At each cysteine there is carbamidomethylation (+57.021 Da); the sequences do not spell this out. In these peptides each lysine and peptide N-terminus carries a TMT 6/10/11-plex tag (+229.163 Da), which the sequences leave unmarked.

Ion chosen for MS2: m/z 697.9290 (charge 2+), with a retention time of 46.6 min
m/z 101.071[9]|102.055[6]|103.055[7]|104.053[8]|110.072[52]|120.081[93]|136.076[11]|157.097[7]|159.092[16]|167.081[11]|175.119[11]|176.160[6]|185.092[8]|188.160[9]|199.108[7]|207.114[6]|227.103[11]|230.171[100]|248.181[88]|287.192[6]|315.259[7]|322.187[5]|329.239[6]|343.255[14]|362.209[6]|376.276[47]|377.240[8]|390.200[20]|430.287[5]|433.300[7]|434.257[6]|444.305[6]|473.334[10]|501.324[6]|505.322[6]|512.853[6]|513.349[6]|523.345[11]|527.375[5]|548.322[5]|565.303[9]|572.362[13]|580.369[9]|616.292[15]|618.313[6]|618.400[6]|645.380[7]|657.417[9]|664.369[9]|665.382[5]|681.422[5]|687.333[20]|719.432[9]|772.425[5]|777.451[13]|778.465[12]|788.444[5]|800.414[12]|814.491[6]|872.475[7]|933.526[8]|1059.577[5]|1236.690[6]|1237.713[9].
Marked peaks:
y1 376.276
y2 505.322
y3 618.400
b1 287.192
b2 434.257
b3 565.303
b4 664.369
b5 777.451
E immonium 102.055
M immonium 104.053
F immonium 120.081
intact tag 230.171
Interpretation: GFMVLIEK 0.99
Monoisotopic mass: 1393.8409 Da; Bonds covered: 7 of 7; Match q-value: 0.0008; Residues the ladder does not order: none

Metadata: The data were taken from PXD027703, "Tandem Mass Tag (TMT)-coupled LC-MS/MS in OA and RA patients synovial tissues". Sample: Homo sapiens. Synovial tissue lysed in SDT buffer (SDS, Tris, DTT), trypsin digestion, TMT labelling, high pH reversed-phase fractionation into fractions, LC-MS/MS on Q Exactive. Recorded for this sample: run type: fraction series; material: synovial tissue; mixed groups: rheumatoid arthritis pools and osteoarthritis pools; extract: high pH reversed-phase peptide fraction. Digested with trypsin. Data were collected with HCD fragmentation on Q Exactive.